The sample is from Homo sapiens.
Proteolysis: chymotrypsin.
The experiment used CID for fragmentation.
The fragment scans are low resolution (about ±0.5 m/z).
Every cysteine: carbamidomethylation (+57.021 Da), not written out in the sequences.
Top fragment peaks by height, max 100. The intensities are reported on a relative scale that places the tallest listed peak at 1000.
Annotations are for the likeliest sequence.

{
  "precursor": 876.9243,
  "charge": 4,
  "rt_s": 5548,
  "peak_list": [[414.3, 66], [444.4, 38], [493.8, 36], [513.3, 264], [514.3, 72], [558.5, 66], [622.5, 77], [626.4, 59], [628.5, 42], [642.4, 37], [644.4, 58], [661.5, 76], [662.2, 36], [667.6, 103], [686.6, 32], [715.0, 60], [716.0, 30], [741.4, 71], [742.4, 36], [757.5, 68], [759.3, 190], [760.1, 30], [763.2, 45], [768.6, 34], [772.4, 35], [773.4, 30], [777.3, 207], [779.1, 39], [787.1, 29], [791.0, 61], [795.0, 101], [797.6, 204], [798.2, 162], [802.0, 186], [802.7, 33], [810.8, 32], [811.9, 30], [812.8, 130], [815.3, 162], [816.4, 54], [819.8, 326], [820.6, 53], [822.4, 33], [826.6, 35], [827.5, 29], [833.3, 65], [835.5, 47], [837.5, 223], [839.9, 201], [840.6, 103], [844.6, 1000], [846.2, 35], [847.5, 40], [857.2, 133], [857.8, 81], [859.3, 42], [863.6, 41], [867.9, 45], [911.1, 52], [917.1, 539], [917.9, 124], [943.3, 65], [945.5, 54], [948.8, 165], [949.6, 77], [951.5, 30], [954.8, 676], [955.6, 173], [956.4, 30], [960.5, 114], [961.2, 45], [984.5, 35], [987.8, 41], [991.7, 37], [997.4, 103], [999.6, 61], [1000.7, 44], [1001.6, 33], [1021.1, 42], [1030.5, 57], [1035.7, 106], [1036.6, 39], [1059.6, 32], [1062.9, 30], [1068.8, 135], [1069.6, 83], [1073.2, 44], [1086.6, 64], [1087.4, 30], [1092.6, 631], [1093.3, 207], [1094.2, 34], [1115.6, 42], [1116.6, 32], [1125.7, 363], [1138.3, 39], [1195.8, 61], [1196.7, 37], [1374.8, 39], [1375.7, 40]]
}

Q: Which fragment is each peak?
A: 644.4 (y6) | 757.5 (y7 +I) | 840.6 (y22³⁺) | 667.6 (b17³⁺) | 759.3 (b19³⁺ +CD) | 954.8 (b24³⁺) | 997.4 (b25³⁺ +K) | 1035.7 (b26³⁺ +D) | 1068.8 (b27³⁺ +V) | 1092.6 (b28³⁺ +A) | 626.4 (y6-H2O) | 844.6 (y15-H2O²⁺) | 797.6 (y21³⁺ or b20³⁺)

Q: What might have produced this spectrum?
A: RCEGRVEVEQKGQWGTVCDDGWDIKDVAVL, 99%

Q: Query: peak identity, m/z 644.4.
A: It is y6 at m/z 644.4: the last 6 residues (KDVAVL), charge 1+.

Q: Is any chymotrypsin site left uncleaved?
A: Missed sites: 2, after W14 and W22.

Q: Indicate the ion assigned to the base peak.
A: That peak, m/z 844.6, is y15-H2O²⁺: the last 15 residues (TVCDDGWDIKDVAVL), charge 2+ after loss of water.